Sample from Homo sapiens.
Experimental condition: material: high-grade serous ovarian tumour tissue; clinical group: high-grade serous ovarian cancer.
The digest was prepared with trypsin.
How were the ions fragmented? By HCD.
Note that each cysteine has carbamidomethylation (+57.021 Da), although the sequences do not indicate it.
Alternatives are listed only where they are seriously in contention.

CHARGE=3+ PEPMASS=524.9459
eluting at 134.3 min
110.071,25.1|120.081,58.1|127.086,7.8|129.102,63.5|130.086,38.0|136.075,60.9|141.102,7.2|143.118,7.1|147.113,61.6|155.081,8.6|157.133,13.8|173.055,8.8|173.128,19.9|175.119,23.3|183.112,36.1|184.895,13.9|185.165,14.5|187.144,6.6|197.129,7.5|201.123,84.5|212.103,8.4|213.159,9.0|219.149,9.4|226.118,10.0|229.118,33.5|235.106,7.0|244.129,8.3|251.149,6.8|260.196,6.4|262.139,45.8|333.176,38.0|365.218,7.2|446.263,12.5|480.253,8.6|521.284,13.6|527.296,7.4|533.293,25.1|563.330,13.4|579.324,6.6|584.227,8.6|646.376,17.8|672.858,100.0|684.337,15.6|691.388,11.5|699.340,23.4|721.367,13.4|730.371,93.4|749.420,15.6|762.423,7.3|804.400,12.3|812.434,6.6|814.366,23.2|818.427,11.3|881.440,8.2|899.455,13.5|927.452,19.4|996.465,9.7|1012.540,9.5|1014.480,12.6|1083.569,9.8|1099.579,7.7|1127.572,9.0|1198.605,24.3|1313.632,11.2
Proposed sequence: LDGARLEGDLSLADK
Conf.: 0.50
Next best: LDAGRLEGDLSLADK (0.40)
The fragments do not clearly separate these candidates.
Peaks accounted for for the first candidate:
| m/z | ion |
|---|---|
| 147.113 | y1 |
| 262.139 | y2 |
| 333.176 | y3 |
| 446.263 | y4 |
| 533.293 | y5 |
| 646.376 | y6 |
| 818.427 | y8 |
| 672.858 | y13(2+) |
| 730.371 | y14(2+) |
| 229.118 | b2 |
| 927.452 | b9 |
| 1127.572 | b11 |
| 129.102 | y1-H2O |
| 130.086 | y1-NH3 |
| 244.129 | y2-H2O |
| 721.367 | y14-H2O(2+) |
| 201.123 | a2 |
| 899.455 | a9 |
| 1099.579 | a11 |
| 173.055 | DG internal |